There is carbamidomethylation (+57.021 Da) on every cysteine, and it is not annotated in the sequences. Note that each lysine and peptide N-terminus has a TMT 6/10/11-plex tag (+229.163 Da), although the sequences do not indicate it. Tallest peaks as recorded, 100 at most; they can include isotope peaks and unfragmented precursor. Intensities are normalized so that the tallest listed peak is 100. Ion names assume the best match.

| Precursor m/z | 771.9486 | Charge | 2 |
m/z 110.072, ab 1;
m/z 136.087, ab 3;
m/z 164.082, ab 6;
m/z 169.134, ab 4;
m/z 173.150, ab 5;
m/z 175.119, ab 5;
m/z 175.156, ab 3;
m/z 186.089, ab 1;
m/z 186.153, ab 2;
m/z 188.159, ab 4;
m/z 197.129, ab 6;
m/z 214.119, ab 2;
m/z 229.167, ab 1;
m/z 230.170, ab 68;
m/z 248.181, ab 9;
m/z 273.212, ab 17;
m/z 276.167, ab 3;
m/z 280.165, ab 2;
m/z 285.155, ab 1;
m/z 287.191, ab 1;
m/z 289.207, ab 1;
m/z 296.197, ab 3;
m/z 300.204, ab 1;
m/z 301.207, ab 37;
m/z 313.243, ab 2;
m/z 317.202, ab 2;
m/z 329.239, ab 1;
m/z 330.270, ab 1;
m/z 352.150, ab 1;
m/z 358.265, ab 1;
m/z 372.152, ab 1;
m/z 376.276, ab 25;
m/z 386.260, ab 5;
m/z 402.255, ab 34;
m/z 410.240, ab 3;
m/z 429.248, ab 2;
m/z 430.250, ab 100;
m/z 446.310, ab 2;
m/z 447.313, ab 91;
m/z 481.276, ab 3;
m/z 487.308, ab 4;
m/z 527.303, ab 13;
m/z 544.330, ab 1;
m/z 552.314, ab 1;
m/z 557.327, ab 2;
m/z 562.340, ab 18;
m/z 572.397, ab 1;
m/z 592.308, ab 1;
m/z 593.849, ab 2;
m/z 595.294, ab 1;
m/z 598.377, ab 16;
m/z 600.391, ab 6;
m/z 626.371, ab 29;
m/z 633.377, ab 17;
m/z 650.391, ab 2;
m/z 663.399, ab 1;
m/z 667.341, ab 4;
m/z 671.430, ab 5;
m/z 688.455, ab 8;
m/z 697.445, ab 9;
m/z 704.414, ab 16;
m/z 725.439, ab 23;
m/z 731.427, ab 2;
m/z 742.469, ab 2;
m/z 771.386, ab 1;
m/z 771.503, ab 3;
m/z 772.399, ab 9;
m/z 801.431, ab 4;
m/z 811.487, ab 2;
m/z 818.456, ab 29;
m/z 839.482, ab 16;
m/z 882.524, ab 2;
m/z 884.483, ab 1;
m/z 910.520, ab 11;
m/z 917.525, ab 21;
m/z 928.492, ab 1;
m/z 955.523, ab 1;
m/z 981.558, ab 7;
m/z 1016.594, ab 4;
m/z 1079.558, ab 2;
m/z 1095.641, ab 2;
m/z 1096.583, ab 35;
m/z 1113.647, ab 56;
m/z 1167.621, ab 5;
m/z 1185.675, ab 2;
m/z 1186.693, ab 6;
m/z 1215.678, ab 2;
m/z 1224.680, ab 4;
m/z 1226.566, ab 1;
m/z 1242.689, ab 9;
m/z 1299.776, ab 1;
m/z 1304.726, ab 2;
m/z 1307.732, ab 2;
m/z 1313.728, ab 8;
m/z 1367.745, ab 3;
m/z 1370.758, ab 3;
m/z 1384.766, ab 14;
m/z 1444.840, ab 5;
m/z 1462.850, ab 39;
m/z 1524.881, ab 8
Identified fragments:
376.276: y1 +K
447.313: y2 +A
562.340: y3 +D
633.377: y4 +A
704.414: y5 +A
818.456: y6 +N
917.525: y7 +V
1016.594: y8 +V
1113.647: y9 +P
557.327: y9++
1242.689: y10 +E
301.207: b1 +A
430.250: b2 +E
527.303: b3 +P
626.371: b4 +V
725.439: b5 +V
839.482: b6 +N
910.520: b7 +A
981.558: b8 +A
1096.583: b9 +D
1167.621: b10 +A
358.265: y1-H2O
544.330: y3-H2O
801.431: y6-NH3
1095.641: y9-H2O
1224.680: y10-H2O
1079.558: b9-NH3
273.212: a1
402.255: a2
598.377: a4
697.445: a5
811.487: a6
882.524: a7
169.134: int PV-CO
186.089: int NA
197.129: int PV
214.119: int VN
285.155: int VNA
296.197: int PVV
372.152: int NAAD
410.240: int PVVN
481.276: int PVVNA
552.314: int PVVNAA
230.170: intact tag
Top candidate: AEPVVNAADAK (0.99)
Mods: only the fixed ones
Molecular formula: C62[13C]8H117N15[15N]2O21
Calculated monoisotopic mass: 1541.8819 Da
Mass error: +0.5 ppm
Intensity explained: 77%
Bonds covered: 10 of 10
Protein's organism: Staphylococcus aureus
Precursor neutral mass: 1541.883 Da
Cleavage: one end was not made by the enzyme

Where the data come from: This sample is of Staphylococcus aureus origin. Two-dimensional thermal proteome profiling (temperature and ticagrelor concentration) was used to find proteins whose stability or abundance changes when Staphylococcus aureus lysate or live cells are exposed to the antiplatelet drug ticagrelor. This was part of a study of drug combinations in Gram-positive bacteria, where ticagrelor synergised with cationic antibiotics. Experimental condition: tmt mix: ticagrelor doses and temperatures (2D thermal proteome profiling). Digestion enzyme: trypsin. Tandem mass spectra were obtained on Q Exactive.